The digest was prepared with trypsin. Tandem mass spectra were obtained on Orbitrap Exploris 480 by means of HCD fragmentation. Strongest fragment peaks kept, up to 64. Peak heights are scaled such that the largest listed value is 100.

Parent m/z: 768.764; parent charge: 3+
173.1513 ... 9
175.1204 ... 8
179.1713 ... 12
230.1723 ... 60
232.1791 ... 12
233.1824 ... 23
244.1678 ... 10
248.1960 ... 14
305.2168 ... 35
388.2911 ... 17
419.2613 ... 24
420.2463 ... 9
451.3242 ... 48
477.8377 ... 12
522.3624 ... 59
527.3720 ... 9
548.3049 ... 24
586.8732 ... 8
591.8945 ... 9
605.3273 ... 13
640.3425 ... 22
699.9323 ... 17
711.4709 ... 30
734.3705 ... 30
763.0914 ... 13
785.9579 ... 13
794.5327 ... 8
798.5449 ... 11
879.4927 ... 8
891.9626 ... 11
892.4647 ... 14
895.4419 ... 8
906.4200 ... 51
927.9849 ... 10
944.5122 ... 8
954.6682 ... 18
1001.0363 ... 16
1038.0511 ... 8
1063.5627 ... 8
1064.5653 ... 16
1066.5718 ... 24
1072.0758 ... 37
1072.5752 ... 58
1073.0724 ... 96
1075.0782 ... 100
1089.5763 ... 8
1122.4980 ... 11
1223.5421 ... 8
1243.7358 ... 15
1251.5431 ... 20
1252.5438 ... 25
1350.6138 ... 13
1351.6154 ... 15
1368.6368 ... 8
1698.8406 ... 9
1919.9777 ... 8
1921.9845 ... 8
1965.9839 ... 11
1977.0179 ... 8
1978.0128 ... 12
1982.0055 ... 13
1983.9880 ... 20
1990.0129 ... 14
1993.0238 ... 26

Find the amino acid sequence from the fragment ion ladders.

The uncharged mass of the precursor at m/z 768.764 (3+) is 2303.270 Da.

y series from the C-terminal end, starting value H2O + H+ (19.018):
y1 451.3242: +432.3064 = K(+304.21)
y2 522.3624: +71.0382 = A
y3 954.6682: +432.3058 = K(+304.21)
From: last y ion; to: whole peptide (MH+); difference: 1349.61 = an unread stretch

In the b series, reading runs from the N-terminus and begins at a proton (1.007):
b1 419.2613: +418.2540 = N with the terminal +304.21
b2 548.3049: +129.0436 = E
b3 605.3273: +57.0224 = G
b4 734.3705: +129.0432 = E
b6 906.4200: +172.0495 = maybe D + G; order not shown
b8 1122.4980: +216.0780 = maybe C + L/I, or D + T, or E + S; order not shown
b9 1251.5431: +129.0451 = E
b10 1350.6138: +99.0707 = V
Last b -> MH+ - H2O (whole peptide): 935.65 = an unread stretch

Reading, N- to C-terminus: (+304.21)-NEGE[gap 172.0495][gap 216.0780]EVK(+304.21)AK(+304.21) (unresolved stretches are given as masses).

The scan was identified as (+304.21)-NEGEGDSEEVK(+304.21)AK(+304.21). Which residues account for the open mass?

Gap 172.0495 -> GD (172.048)
Gap 216.0780 -> SE (216.075)
Its calculated mass is 2303.243 Da, and the precursor gives 2303.270.

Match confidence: 0.99
Fragment ions: 451.3242 is y1, 522.3624 is y2, 954.6682 is y3, 477.8377 is y3^2+, 527.3720 is y4^2+, 591.8945 is y5^2+, 699.9323 is y7^2+, 785.9579 is y9^2+, 419.2613 is b1, 548.3049 is b2, 605.3273 is b3, 734.3705 is b4, 906.4200 is b6, 1122.4980 is b8, 1251.5431 is b9, 1350.6138 is b10, 891.9626 is b11^2+, 1223.5421 is a9, 763.0914 is parent-NH3^3+, 305.2168 is whole tag, 892.4647 is b11^2+ iso1, 1252.5438 is b9 iso1, 1351.6154 is b10 iso1